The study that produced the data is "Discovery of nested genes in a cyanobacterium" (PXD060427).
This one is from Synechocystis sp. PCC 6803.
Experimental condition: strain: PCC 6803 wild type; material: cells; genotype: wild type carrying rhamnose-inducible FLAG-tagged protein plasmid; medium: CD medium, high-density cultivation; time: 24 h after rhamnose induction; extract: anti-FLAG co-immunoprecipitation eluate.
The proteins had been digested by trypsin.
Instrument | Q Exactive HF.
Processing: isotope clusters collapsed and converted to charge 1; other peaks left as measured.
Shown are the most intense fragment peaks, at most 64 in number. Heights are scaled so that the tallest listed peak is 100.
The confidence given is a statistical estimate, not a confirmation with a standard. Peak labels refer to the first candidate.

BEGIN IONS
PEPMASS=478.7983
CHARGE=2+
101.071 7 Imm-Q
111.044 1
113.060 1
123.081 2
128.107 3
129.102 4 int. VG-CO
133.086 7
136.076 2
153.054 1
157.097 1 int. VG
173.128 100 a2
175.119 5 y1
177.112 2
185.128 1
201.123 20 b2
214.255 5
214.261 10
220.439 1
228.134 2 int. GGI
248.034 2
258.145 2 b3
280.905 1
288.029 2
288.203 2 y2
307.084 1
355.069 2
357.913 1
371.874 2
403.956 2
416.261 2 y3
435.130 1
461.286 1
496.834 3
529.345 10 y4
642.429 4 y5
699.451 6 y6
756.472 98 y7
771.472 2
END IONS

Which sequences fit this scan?
TVGGILQIR (0.99)

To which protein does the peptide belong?
Methyl-accepting chemotaxis protein (mcpA, P73008), residues 668 to 676.

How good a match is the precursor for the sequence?
Computed m/z 478.7980, giving +0.6 ppm error.

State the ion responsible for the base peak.
The peak at m/z 173.128 is a2: the first 2 residues (TV), charge 1+, minus CO.

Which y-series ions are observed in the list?
y1, y2, y3, y4, y5, y6 and y7.